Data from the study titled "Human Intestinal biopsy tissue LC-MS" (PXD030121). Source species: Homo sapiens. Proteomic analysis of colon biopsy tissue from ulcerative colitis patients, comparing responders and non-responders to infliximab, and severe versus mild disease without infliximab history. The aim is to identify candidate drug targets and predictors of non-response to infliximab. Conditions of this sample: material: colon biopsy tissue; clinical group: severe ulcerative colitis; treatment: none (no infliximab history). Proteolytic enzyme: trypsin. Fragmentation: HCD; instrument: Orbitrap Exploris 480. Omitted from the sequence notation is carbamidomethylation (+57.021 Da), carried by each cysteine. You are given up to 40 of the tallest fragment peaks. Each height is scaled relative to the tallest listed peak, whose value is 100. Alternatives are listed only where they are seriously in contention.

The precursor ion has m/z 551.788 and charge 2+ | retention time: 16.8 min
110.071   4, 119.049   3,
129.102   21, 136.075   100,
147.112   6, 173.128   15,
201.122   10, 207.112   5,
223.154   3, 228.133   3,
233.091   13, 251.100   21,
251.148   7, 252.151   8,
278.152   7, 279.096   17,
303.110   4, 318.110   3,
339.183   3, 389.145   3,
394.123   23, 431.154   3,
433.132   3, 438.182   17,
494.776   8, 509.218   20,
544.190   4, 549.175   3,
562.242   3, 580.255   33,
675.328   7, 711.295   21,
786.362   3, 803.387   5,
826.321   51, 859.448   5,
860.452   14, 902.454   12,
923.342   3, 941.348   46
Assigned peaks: 129.102 (y1-H2O), 147.112 (y1), 173.128 (a2), 201.122 (b2), 562.242 (y5), 675.328 (y6), 786.362 (y7-NH3), 803.387 (y7), 902.454 (y8)
ID: TVVQLEGDNK
Posterior probability: 90%
Formula: C46H79N13O18
Share of listed intensity explained: 15%
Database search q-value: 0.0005
Precursor neutral mass: 1101.561 Da
Stretches of unproven order: T1-V2, E6-N9
Probable second peptide in the scan: YDDMAACMK, 2+, precursor 552.71. Ions: 278.152 (y2), 279.096 (b2), 394.123 (b3), 438.182 (y3), 509.218 (y4), 580.255 (y5), 711.295 (y6), 826.321 (y7), 941.348 (y8)